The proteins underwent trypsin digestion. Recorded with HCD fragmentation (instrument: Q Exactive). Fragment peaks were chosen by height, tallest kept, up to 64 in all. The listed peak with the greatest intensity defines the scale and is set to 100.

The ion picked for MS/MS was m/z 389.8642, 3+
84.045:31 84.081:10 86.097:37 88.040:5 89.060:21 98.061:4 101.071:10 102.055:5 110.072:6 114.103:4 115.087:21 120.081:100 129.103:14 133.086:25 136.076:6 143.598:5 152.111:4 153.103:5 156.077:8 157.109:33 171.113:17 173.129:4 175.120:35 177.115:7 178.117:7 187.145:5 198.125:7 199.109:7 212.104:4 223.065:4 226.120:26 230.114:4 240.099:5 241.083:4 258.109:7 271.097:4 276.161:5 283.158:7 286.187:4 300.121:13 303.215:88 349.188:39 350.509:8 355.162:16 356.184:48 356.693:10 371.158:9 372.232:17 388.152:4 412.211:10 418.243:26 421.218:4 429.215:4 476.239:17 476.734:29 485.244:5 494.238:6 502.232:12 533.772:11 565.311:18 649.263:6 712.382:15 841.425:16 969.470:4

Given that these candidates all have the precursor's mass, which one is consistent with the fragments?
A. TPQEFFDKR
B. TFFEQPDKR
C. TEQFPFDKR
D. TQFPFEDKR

A; TPQEFFDKR.

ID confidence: 99%
Identified fragments: 84.05 -> immonium E-H2O, 84.08 -> immonium K-NH3, 88.04 -> immonium D, 101.07 -> immonium Q, 102.06 -> immonium E, 120.08 -> immonium F, 143.60 -> y2-NH3++, 152.11 -> y2++, 157.11 -> y1-H2O, 171.11 -> a2, 175.12 -> y1, 198.13 -> int PQ-CO, 199.11 -> b2, 226.12 -> int PQ, 230.11 -> int QE-CO, 240.10 -> int QE-H2O, 258.11 -> int QE, 283.16 -> y4++, 286.19 -> y2-NH3, 303.22 -> y2, 355.16 -> int PQE, 356.18 -> y8+++, 356.69 -> y5++, 412.21 -> y6-H2O++, 418.24 -> y3, 421.22 -> y6++, 476.24 -> y7-H2O++, 476.73 -> y7-NH3++, 485.24 -> y7++, 502.23 -> int PQEF, 533.77 -> y8++, 565.31 -> y4, 712.38 -> y5, 841.43 -> y6, 969.47 -> y7